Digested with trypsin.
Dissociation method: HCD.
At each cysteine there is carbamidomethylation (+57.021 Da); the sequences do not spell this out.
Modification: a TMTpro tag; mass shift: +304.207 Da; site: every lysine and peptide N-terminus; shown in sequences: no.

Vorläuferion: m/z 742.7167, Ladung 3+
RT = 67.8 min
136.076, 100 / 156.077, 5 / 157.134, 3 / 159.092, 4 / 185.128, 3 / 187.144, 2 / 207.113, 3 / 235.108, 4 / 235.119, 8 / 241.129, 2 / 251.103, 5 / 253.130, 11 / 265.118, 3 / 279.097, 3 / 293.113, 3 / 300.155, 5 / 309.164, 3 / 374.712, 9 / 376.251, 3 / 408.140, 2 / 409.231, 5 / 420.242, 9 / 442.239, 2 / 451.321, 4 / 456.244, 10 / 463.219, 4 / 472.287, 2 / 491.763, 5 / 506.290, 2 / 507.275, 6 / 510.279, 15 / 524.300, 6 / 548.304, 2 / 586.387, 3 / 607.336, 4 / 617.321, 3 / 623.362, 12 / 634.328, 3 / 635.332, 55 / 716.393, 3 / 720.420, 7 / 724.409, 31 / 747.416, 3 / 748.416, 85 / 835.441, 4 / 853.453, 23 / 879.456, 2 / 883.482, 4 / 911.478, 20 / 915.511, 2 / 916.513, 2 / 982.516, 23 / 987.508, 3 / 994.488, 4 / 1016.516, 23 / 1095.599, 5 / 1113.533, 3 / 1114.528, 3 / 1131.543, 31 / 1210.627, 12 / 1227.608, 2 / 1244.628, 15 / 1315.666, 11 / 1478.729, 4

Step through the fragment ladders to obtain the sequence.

Precursor (3+) at m/z 742.7167: neutral mass 2225.128 Da.

For the y series, read from the C-terminus and start from water plus a proton (19.018):
y1 156.077: +137.059 = H
y2 253.130: +97.053 = P
y3 409.231: +156.101 = R
y4 510.279: +101.048 = T
y5 623.362: +113.083 = L/I
y6 724.409: +101.047 = T
y7 853.453: +129.044 = E
y8 1016.516: +163.063 = Y
y9 1131.543: +115.027 = D
y10 1244.628: +113.085 = L/I
y11 1315.666: +71.038 = A
y12 1478.729: +163.063 = Y
What is left from the last y ion to MH+: 747.41 = a stretch of undetermined residues

From a start of one proton (1.007), the b ions read from the N-terminal end:
b1 420.242: +419.235 = D with the terminal +304.21
b2 507.275: +87.033 = S
b3 635.332: +128.057 = Q
b4 748.416: +113.084 = L/I
b5 911.478: +163.062 = Y
b6 982.516: +71.038 = A
b7 1095.599: +113.083 = L/I
b8 1210.627: +115.028 = D

DSQLYALDYETLTRPH matches; calculated mass 2225.129 Da. The mass differences alone cannot distinguish L from I.

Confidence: almost certain
Fragment assignments: Imm-Y (136.076) | y1 (156.077) | int(AL-CO) (157.134) | int(AL) (185.128) | int(YA-CO) (207.113) | int(YA) (235.108) | y2-H2O (235.119) | int(DY-CO) (251.103) | y2 (253.130) | int(YE-CO) (265.118) | int(DY) (279.097) | int(YE) (293.113) | int(ALD) (300.155) | int(DYE) (408.140) | y3 (409.231) | b1 (420.242) | int(YALD) (463.219) | int(TLTR) (472.287) | b2 (507.275) | y4 (510.279) | a3 (607.336) | b3-H2O (617.321) | y5 (623.362) | b3 (635.332) | a4 (720.420) | y6 (724.409) | b4 (748.416) | y7-H2O (835.441) | y7 (853.453) | a5 (883.482) | b5 (911.478) | b6 (982.516) | b14^2+ (987.508) | y8 (1016.516) | b7 (1095.599) | y9-H2O (1113.533) | y9-H2O isotope (1114.528) | y9 (1131.543) | b8 (1210.627) | y10-NH3 (1227.608) | y10 (1244.628) | y11 (1315.666) | y12 (1478.729)